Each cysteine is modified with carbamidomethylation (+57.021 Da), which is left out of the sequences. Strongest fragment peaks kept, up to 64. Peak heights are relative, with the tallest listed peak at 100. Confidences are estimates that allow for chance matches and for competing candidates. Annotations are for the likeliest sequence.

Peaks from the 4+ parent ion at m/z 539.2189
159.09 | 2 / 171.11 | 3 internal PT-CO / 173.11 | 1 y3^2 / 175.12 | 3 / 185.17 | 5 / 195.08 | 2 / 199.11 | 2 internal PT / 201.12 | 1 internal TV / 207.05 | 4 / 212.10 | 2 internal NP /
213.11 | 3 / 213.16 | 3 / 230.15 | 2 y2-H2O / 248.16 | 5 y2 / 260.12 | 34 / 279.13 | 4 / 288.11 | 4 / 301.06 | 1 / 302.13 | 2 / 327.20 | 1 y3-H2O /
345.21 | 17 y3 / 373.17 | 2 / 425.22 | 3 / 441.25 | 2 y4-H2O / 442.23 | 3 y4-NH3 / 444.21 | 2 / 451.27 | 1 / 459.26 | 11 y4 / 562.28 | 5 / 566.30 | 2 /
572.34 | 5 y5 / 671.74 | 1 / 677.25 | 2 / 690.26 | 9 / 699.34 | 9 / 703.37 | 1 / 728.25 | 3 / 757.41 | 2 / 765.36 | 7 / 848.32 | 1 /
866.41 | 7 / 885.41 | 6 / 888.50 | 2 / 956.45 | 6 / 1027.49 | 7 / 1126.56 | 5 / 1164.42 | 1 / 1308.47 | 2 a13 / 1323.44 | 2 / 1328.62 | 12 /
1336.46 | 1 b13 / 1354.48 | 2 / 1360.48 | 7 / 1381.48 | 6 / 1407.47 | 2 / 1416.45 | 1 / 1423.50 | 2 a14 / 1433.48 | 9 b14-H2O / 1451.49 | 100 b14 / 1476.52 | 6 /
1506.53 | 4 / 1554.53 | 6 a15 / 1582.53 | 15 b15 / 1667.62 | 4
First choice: AGGVCEGTVCYSGDMLNPTK and a calcium ion in place of two protons (+37.947 Da), position not fixed by the fragments
Conf.: 0.40
Measured neutral mass: 2152.846 Da

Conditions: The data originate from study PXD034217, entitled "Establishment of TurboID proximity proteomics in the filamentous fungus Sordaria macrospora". Species sampled: Sordaria macrospora. Sample conditions: material: mycelium; medium: Sordaria Westergaard's medium with 50 nM biotin and 40 mg/L arginine; time: 4 days growth; treatment: biotin boost 10 µM, 30 min; extract: biotin affinity purification (Strep-Tactin). Proteins were subjected to digestion with trypsin. Data acquired on Q Exactive HF. Charge deconvolution was applied to those fragments whose charge was readable.